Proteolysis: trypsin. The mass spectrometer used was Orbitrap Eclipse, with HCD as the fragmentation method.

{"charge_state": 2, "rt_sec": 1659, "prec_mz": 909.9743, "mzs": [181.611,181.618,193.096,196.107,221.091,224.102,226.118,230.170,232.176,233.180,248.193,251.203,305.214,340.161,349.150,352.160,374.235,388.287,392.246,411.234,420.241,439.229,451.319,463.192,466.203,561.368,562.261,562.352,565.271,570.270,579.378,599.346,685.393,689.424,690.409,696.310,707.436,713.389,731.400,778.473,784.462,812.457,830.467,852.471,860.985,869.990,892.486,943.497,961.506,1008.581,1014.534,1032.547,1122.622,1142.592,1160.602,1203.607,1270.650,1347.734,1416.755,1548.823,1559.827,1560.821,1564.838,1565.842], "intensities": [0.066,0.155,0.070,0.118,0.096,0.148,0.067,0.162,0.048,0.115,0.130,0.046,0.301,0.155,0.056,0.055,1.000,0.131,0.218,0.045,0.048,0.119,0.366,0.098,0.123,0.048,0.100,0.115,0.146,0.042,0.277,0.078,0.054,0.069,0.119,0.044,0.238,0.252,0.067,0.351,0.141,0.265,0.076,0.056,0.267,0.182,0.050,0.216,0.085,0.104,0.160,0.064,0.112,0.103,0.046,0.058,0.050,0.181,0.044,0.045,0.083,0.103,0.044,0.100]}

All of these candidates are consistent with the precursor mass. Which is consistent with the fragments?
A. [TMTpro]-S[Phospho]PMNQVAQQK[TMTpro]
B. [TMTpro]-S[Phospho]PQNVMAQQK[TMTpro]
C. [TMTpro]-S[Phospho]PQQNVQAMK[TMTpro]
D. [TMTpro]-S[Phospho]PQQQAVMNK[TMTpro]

It is B, [TMTpro]-S[Phospho]PQNVMAQQK[TMTpro]. Ion types: b and y; matched: 5 for A, 7 for B, 3 for C and 3 for D.

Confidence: 99%
Fragment matches: {"whole tag": 305.214, "internal PQN": 340.161, "internal PQNV": 439.229, "y1": 451.319, "y2-H2O": 561.368, "y2-NH3": 562.352, "internal PQNVM": 570.270, "y2": 579.378, "b3-H3PO4": 599.346, "y3-H2O": 689.424, "y3-NH3": 690.409, "y3": 707.436, "b4-H3PO4": 713.389, "y4": 778.473, "b5-H3PO4": 812.457, "precursor-H3PO4^2": 860.985, "y5-NH3": 892.486, "b6-H3PO4": 943.497, "y6": 1008.581, "b7-H3PO4": 1014.534, "y7": 1122.622, "b8-H3PO4": 1142.592, "b9-H3PO4": 1270.650, "y9": 1347.734}